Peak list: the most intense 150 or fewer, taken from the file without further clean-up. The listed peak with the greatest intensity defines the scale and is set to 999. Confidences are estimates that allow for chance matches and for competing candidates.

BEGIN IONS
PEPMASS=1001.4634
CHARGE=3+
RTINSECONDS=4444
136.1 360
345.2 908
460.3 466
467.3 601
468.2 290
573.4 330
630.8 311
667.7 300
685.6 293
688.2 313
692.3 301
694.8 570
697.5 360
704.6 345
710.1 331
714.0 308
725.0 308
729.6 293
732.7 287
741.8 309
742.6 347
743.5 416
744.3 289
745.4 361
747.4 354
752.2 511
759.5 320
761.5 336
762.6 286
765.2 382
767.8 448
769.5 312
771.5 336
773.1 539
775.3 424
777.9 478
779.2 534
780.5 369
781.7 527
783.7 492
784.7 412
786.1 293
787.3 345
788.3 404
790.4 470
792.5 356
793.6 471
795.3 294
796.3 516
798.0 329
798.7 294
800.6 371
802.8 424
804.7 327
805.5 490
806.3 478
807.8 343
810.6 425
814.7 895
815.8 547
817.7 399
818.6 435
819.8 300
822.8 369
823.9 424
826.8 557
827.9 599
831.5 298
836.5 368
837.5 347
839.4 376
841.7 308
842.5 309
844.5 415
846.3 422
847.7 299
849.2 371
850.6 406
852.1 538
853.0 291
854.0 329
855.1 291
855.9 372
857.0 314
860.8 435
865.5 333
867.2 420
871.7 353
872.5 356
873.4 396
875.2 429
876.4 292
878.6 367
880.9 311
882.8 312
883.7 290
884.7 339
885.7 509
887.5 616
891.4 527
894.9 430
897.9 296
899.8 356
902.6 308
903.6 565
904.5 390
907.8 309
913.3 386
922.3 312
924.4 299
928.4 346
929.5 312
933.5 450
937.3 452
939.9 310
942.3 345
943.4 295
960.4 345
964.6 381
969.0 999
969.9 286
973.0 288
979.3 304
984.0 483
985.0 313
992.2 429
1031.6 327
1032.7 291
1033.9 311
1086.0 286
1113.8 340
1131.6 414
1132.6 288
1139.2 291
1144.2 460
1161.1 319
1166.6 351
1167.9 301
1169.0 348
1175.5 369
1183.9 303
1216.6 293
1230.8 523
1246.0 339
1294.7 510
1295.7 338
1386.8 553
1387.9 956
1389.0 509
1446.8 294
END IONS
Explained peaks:
m/z 345.2: y3
m/z 460.3: y4
m/z 573.4: y5
m/z 743.5: y7
m/z 814.7: y8
m/z 885.7: y9
m/z 1294.7: y12
m/z 779.2: y14^2+
m/z 1031.6: b10
m/z 1446.8: b14
m/z 805.5: b15^2+
m/z 1086.0: b20-18^2+
m/z 136.1: Imm-Y
m/z 815.8: y8 iso1
m/z 1295.7: y12 iso1
Best match: EADPTKGFNAQTGEYVDM[Oxidation]M[Oxidation]AAGIIDPTK
Confidence: 0.99
PTMs: oxidation on M18 and oxidation on M19
Elemental formula: C128H200N32O47S2
Share of listed intensity explained: 12%
Backbone bonds with an ion: 10 of 27
Source protein: Heat shock protein HSP60 (HSP60, A0A125YNH2)
Location: 496-523
Taxon: Toxoplasma gondii
Stretches of unproven order: E1-A10, Q11-E14, D17-M19, G22-I23, P26-K28

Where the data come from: Sample source (organism): Toxoplasma gondii. The protease used was trypsin. Instrument: Orbitrap Eclipse. MS2 resolution: low (0.5 m/z tolerance).